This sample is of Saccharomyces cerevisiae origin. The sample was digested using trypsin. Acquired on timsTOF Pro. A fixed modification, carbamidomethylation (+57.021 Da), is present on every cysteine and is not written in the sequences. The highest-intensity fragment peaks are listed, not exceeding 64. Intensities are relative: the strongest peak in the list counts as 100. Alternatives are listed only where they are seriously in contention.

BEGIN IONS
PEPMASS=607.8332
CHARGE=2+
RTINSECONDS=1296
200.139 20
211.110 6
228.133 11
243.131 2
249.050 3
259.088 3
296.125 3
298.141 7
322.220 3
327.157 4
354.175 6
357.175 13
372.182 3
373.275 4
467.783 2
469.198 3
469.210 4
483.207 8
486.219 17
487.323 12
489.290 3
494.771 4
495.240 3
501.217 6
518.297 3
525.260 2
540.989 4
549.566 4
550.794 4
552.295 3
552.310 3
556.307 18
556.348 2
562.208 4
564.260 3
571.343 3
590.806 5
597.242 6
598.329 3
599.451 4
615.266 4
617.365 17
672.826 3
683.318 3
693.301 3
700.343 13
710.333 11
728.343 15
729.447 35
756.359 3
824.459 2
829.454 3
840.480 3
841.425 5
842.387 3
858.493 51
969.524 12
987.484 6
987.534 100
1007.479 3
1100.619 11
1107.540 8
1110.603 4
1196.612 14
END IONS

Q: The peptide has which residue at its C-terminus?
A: K (lysine).

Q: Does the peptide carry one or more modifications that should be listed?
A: No reportable modification.

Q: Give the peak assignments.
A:
- 373.275: y3
- 487.323: y4
- 729.447: y6
- 858.493: y7
- 987.534: y8
- 1100.619: y9
- 228.133: b2
- 357.175: b3
- 486.219: b4
- 728.343: b6
- 842.387: b7
- 840.480: y7-H2O
- 969.524: y8-H2O
- 211.110: b2-NH3
- 469.198: b4-NH3
- 710.333: b6-H2O
- 200.139: a2
- 243.131: internal IE
- 501.217: internal EELE

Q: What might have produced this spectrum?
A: NIEELENLLK [99%]

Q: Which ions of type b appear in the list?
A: b2, b3, b4, b6 and b7.